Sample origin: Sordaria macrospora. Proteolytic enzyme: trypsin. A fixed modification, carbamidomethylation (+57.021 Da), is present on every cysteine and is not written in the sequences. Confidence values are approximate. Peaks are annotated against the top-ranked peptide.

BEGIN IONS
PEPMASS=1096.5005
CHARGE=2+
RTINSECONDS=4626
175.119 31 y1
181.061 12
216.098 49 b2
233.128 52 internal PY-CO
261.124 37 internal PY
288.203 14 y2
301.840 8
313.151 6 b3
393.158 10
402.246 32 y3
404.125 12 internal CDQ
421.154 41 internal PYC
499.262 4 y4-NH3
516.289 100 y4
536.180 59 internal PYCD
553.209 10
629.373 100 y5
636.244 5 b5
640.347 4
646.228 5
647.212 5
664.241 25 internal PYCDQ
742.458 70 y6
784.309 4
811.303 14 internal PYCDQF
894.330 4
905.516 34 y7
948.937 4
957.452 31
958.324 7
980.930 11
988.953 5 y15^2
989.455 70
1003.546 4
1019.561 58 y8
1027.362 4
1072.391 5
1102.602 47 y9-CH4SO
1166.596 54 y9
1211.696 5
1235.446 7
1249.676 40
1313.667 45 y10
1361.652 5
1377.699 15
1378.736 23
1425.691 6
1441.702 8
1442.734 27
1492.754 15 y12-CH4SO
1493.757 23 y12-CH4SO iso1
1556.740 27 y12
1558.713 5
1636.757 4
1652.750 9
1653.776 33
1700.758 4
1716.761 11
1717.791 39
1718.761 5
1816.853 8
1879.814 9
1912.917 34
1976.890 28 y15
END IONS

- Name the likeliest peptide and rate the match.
  SQPYCDQFM(ox)NYLLNNLR
Confidence: secure

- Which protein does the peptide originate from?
  Importin-95 (SMACR_05454, A0A8S8ZI08), residues 681 to 697.

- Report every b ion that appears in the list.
  b2, b3 and b5.

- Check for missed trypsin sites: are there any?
  Missed cleavages: none.

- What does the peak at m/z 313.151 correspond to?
  m/z 313.151 is assigned as b3, that is, the first 3 residues (SQP), charge 1+.